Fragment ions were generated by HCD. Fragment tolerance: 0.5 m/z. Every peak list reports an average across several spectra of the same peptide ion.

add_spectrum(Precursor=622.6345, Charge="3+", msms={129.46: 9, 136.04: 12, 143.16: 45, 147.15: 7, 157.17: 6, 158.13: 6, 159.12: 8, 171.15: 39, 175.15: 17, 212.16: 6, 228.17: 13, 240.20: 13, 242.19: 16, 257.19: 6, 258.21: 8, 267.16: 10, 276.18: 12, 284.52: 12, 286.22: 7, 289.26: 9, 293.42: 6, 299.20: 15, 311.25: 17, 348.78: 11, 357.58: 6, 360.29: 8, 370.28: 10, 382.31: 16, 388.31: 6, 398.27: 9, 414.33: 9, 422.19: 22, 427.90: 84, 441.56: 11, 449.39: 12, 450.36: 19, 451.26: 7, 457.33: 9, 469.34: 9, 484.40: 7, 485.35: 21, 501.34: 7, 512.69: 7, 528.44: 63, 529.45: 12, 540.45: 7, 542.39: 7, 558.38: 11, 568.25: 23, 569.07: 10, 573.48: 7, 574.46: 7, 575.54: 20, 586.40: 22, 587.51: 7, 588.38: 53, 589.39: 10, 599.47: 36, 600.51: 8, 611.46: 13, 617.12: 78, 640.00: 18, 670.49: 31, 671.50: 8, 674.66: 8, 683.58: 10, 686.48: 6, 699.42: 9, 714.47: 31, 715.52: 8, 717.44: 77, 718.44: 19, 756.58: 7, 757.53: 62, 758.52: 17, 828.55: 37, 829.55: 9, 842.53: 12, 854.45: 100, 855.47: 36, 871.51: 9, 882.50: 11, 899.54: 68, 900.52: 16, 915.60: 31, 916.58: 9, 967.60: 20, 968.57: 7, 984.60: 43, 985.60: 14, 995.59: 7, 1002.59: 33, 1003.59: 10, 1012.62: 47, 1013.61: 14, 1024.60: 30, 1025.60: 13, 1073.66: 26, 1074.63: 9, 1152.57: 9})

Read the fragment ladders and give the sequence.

The precursor ion (m/z 622.6345, charge 3+) has a neutral mass of 1864.882 Da.

y series, read from the C-terminus, starting from water plus a proton (19.018):
y1 175.15: +156.13 = R
y3 501.34: +326.19 = a mass that would fit Y + Y
y4 588.38: +87.04 = S
y5 717.44: +129.06 = E
y6 854.45: +137.01 = H
y7 967.60: +113.15 = L/I
y8 1024.60: +57.00 = G
y9 1152.57: +127.97 = K/Q
Step from the last y ion to MH+: 713.32 = unidentified residues

The b-ion series, read from the N-terminus, with a start of 1.007 (one proton):
b2 286.22: +285.21 = a gap that fits E + R, or V + W (order open)
b3 414.33: +128.11 = K/Q
b4 485.35: +71.02 = A
b5 586.40: +101.05 = T
b6 714.47: +128.07 = K/Q
b7 842.53: +128.06 = K/Q
b8 899.54: +57.01 = G
b9 1012.62: +113.08 = L/I

These singly charged ions give only part of the sequence: {285.21}(K/Q)AT(K/Q)(K/Q)GLHES{326.19}R. I and L are not distinguished.

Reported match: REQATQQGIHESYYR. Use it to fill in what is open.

285.21 = RE (calculated 285.144)
326.19 = YY (calculated 326.127)
Peptide mass: 1864.882 Da (calculated).

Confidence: secure
Annotated peaks: 136.04 [Imm-Y] | 157.17 [y(1)-H2O] | 175.15 [y(1)] | 258.21 [a(2)] | 286.22 [b(2)] | 414.33 [b(3)] | 427.90 [y(10)+++ or y(6)++] | 450.36 [b(8)++] | 457.33 [a(4)] | 485.35 [b(4)] | 501.34 [y(3)] | 558.38 [a(5)] | 575.54 [b(10)++] | 586.40 [b(5)] | 587.51 [b(5) iso1] | 588.38 [y(4)] | 589.39 [y(4) iso1] | 617.12 [p-H2O+++] | 640.00 [b(11)++] | 683.58 [b(12)++] | 686.48 [a(6)] | 699.42 [y(5)-H2O] | 714.47 [b(6)] | 715.52 [b(6) iso1] | 717.44 [y(5)] | 718.44 [y(5) iso1] | 842.53 [b(7)] | 854.45 [y(6)] | 899.54 [b(8)] | 900.52 [b(8) iso1] | 967.60 [y(7)] | 968.57 [y(7) iso1] | 995.59 [b(9)-NH3] | 1012.62 [b(9)] | 1013.61 [b(9) iso1] | 1024.60 [y(8)] | 1025.60 [y(8) iso1] | 1152.57 [y(9)]